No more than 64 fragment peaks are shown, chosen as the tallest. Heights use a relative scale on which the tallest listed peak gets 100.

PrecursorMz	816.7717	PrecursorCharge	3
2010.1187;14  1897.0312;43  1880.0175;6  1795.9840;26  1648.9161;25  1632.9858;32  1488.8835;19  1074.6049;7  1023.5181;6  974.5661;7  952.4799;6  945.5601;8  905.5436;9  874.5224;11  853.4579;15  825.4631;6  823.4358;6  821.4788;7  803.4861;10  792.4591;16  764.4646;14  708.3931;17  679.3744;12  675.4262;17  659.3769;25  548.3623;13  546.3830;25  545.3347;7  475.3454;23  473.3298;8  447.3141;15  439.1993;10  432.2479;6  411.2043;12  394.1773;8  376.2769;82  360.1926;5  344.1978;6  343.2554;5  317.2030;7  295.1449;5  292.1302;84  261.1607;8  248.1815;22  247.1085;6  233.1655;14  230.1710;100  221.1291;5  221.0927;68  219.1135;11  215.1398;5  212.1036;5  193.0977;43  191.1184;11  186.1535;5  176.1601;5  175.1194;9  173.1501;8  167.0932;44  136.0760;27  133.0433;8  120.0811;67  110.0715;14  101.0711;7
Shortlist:
1. GYAFITFC[Carbamidomethyl]GK[TMT6plex]EAAQEAVK[TMT6plex] (confidence 0.99)
Mods: carbamidomethylation on C8, a TMT 6/10/11-plex tag on K10 and a TMT 6/10/11-plex tag on K18 | Theoretical neutral mass: 2447.2925 Da | Mass error: +0.3 ppm | Matched intensity: 67% | Bond coverage: 15 of 17 | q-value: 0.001 | Protein match: Heterogeneous nuclear ribonucleoprotein R (HNRNPR, O43390) | Precursor neutral mass: 2447.293 Da | Order taken from the database: G1-Y2, G9-K10
Assignments: cleaved tag = 230.17, b3 = 292.13, y1 = 376.28, b2 = 221.09, immonium F = 120.08, y13 = 1897.03, a2 = 193.10, immonium Y = 136.08, y12 = 1795.98, y3 = 546.38, y11 = 1648.92, y2 = 475.35, y10 = 1488.88, y4 = 675.43, y14 = 2010.12, int FI-CO = 233.17, a4 = 411.20, y6 = 874.52, int AF = 219.11, int AF-CO = 191.12, b4 = 439.20, y5 = 803.49, int FI = 261.16, immonium C(cam) = 133.04, y7 = 945.56, immonium Q = 101.07, y8 = 1074.60, y13-NH3 = 1880.02, int IT = 215.14

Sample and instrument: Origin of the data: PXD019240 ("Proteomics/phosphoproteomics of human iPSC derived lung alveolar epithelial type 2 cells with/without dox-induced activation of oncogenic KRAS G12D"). The biological material was derived from Homo sapiens. Sample conditions: strain: iPSC line with NKX2-1 GFP and SFTPC tdTomato reporters; material: iPSC-derived alveolar epithelial type 2 cells; genotype: doxycycline-inducible KRAS G12D in AAVS1; extract: whole proteome; tmt mix: doxycycline vs vehicle. Enzymatic digestion was performed using trypsin. Acquired on Q Exactive HF-X. Fragment peaks have been charge-reduced to 1+ wherever their charge could be determined.